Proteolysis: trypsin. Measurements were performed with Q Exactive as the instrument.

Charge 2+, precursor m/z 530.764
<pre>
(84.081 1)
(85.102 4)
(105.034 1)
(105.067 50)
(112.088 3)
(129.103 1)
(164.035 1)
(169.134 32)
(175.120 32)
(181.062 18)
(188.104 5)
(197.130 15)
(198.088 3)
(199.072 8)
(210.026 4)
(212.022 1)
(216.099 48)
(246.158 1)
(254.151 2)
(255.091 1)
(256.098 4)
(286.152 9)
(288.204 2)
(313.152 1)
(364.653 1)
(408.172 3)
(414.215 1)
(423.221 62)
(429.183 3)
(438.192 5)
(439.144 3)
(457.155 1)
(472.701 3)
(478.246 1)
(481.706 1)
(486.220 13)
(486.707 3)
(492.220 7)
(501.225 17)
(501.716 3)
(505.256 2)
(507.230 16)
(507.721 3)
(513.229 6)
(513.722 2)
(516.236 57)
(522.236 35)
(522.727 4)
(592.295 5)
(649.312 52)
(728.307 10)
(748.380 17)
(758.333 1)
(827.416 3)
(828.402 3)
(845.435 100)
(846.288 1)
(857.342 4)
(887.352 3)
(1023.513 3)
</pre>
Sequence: SQPVGSC(+57.02)VAR
How sure: very high, 99%
Modifications: carbamidomethylation on C7
Chemical formula: C42H73N15O15S
Intensity explained: 56%
Bond coverage: 7 of 9
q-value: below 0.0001
Neutral mass: 1059.513 Da
Order taken from the database: S1-Q2, C7-V8
Assigned peaks:
y1 +R: 175.120
y2 +A: 246.158
y4 +C(+57.02)V: 505.256
y5 +S: 592.295
y6 +G: 649.312
y7 +V: 748.380
y8 +P: 845.435
y8++: 423.221
b2 +SQ: 216.099
b3 +P: 313.152
y8-H2O: 827.416
y8-NH3: 828.402
y8-H2O++: 414.215
y9-H2O++: 478.246
b2-H2O: 198.088
b2-NH3: 199.072
a2: 188.104
internal PV-CO: 169.134
internal PV: 197.130
internal PVG: 254.151
immonium R-NH3: 112.088